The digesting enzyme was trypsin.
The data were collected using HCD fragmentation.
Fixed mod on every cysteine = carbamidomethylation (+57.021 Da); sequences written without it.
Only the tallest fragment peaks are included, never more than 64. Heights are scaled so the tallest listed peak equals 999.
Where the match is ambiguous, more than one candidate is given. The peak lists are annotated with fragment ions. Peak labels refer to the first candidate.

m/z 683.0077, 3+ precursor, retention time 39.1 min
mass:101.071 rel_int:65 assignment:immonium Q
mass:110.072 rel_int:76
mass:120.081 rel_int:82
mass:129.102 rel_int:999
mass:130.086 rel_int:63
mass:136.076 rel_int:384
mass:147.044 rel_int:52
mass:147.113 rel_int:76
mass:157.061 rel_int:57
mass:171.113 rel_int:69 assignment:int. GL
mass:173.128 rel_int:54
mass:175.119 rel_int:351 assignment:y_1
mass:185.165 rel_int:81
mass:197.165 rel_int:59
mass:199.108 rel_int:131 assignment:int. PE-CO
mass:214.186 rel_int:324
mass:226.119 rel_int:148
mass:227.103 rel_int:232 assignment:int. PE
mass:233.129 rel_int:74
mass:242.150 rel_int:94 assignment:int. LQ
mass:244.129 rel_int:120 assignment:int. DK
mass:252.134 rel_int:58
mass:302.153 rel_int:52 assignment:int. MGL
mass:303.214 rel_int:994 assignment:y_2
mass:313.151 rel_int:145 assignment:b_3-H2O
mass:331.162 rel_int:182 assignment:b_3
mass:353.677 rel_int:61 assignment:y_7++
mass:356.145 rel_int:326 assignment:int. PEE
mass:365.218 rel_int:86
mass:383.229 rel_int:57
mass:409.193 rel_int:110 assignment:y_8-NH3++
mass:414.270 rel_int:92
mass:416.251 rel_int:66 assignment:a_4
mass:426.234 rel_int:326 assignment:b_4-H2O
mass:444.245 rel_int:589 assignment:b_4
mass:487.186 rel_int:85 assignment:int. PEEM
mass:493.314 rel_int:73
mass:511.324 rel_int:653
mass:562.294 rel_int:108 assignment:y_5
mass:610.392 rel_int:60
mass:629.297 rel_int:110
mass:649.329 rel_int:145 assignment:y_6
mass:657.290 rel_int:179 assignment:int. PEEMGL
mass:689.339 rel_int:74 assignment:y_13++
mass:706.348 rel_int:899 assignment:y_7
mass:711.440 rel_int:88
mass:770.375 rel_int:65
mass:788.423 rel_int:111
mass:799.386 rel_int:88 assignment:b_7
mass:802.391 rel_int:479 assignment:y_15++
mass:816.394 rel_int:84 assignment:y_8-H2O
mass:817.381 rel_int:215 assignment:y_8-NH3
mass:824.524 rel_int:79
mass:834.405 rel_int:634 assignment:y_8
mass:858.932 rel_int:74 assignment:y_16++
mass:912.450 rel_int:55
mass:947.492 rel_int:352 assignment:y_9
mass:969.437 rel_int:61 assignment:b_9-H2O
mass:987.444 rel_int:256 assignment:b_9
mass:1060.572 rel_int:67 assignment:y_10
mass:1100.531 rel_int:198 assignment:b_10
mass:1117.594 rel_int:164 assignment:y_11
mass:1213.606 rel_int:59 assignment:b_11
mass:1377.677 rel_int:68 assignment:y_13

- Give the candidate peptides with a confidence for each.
  1. SDKLPEEMGLLQGSSGDKR	99%